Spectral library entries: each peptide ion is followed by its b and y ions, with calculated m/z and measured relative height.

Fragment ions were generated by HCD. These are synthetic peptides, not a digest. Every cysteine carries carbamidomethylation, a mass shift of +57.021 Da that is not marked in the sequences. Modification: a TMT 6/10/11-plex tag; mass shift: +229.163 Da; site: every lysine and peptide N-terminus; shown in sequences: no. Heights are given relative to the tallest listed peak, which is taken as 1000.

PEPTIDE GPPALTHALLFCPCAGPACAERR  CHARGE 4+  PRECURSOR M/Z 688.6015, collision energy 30
-----
166.114, 80 = y2(2+)
175.119, 80 = y1
287.192, 20 = b1
331.220, 30 = y2
384.244, 30 = b2
452.266, 370 = b7(2+)
458.725, 20 = y8(2+)
487.785, 680 = b8(2+)
494.243, 40 = y9(2+)
544.327, 450 = b9(2+)
552.334, 200 = b4
600.869, 220 = b10(2+)
622.785, 160 = y11(2+)
662.647, 240 = y17(3+)
665.418, 240 = b5
674.403, 220 = b11(2+)
696.329, 100 = y18(3+)
702.800, 150 = y12(2+)
754.418, 110 = b12(2+)
766.466, 500 = b6
776.334, 540 = y13(2+)
832.876, 540 = y14(2+)
889.418, 900 = y15(2+)
924.937, 1000 = y16(2+)
993.466, 210 = y17(2+)
1043.990, 80 = y18(2+)
-----

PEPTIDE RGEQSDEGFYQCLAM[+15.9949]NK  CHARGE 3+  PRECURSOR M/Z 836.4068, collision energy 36
-----
286.671, 69 = b3(2+)
319.181, 56 = y3(2+)
350.701, 28 = b4(2+)
354.699, 56 = y4(2+)
376.276, 639 = y1
386.271, 97 = b1
394.217, 42 = b5(2+)
443.293, 28 = b2
451.730, 1000 = b6(2+)
490.319, 944 = y2
491.257, 14 = y6(2+)
516.251, 236 = b7(2+)
544.762, 472 = b8(2+)
572.335, 153 = b3
618.296, 653 = b9(2+)
637.354, 347 = y3
699.828, 361 = b10(2+)
708.391, 556 = y4
763.857, 486 = b11(2+)
787.426, 69 = b5
843.873, 333 = b12(2+)
900.415, 125 = b13(2+)
902.453, 472 = b6
935.933, 83 = b14(2+)
981.506, 194 = y6
1031.495, 167 = b7
1088.517, 319 = b8
1109.564, 69 = y7
1235.585, 375 = b9
1272.628, 28 = y8
1398.649, 194 = b10
1526.707, 111 = b11
-----

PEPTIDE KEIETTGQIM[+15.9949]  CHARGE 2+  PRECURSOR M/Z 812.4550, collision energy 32
-----
166.053, 150 = y1
279.137, 160 = y2
464.217, 10 = y4
530.326, 70 = b5(2+)
580.850, 100 = b6(2+)
587.428, 40 = b1
609.361, 200 = b7(2+)
673.390, 1000 = b8(2+)
729.932, 250 = b9(2+)
829.555, 50 = b3
958.597, 100 = b4
1059.645, 70 = b5
1160.693, 50 = b6
1217.714, 80 = b7
1345.773, 150 = b8
1458.857, 20 = b9
-----

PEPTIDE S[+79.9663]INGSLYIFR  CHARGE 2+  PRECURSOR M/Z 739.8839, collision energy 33
-----
175.119, 1000 = y1
322.187, 290 = y2
397.169, 740 = b1
435.271, 200 = y3
598.335, 240 = y4
624.296, 190 = b3
711.419, 440 = y5
855.472, 760 = y7
881.433, 180 = b6
969.515, 410 = y8
1044.496, 400 = b7
1082.599, 600 = y9
1157.581, 160 = b8
-----

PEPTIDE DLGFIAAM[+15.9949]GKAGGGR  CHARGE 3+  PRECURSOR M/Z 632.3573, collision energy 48
-----
175.119, 270 = y1
232.140, 70 = y2
289.162, 60 = y3
345.197, 1000 = b1
387.743, 20 = y6(2+)
416.254, 30 = y7(2+)
417.220, 120 = y5
458.281, 300 = b2
515.303, 880 = b3
617.350, 30 = y11(2+)
662.371, 650 = b4
775.455, 170 = b5
831.500, 60 = y7
846.492, 100 = b6
917.529, 40 = b7
-----

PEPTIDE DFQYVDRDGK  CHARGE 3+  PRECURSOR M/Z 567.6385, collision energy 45
-----
345.197, 820 = b1
352.716, 540 = y4(2+)
376.276, 310 = y1
410.230, 30 = y5(2+)
433.297, 720 = y2
459.764, 20 = y6(2+)
492.266, 480 = b2
541.296, 30 = y7(2+)
548.324, 380 = y3
577.296, 50 = b7(2+)
605.325, 40 = y8(2+)
620.324, 1000 = b3
634.809, 70 = b8(2+)
663.320, 20 = b9(2+)
678.859, 210 = y9(2+)
704.425, 30 = y4
783.387, 310 = b4
882.456, 60 = b5
997.483, 90 = b6
-----